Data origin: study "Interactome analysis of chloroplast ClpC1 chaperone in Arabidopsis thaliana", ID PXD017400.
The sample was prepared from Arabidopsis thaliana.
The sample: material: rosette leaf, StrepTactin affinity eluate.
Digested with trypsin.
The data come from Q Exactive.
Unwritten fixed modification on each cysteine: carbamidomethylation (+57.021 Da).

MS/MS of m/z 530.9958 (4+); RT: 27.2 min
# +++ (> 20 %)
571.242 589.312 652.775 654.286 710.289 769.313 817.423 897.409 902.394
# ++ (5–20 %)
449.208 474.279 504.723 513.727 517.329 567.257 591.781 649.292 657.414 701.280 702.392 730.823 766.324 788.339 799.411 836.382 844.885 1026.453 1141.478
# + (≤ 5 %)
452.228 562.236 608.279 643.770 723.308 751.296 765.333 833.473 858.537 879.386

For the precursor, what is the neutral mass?
(m/z − 1.00728) × 4 = 2119.954 Da.

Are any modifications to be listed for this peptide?
Modified: yes (formylation on S14).

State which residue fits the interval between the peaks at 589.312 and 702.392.
The peaks are 113.080 apart, matching leucine or isoleucine (L/I) with residue mass 113.084.

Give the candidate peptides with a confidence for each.
RIGFDLDYDEKDSS[Formyl]YNR
Match confidence: fairly confident
Other candidates: RIGFDLDYDEKDS[Formyl]SYNR (doubtful)
The fragments leave the site open.

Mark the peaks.
| m/z | ion |
|---|---|
| 452.23 | y3 +YNR |
| 567.26 | y4 +S[Formyl] |
| 654.29 | y5 +S |
| 769.31 | y6 +D |
| 897.41 | y7 +K |
| 449.21 | y7²⁺ |
| 1026.45 | y8 +E |
| 513.73 | y8²⁺ |
| 1141.48 | y9 +D |
| 571.24 | y9²⁺ |
| 652.78 | y10²⁺ +Y |
| 710.29 | y11²⁺ +D |
| 474.28 | b4 |
| 589.31 | b5 +D |
| 702.39 | b6 +L |
| 817.42 | b7 +D |
| 751.30 | y6-H2O |
| 504.72 | y8-H2O²⁺ |
| 562.24 | y9-H2O²⁺ |
| 643.77 | y10-H2O²⁺ |
| 701.28 | y11-H2O²⁺ |
| 799.41 | b7-H2O |

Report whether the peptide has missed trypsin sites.
Number missed: 2, directly after R1 and K11.

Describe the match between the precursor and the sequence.
From the calculated m/z, 530.9934, an error of +4.4 ppm follows.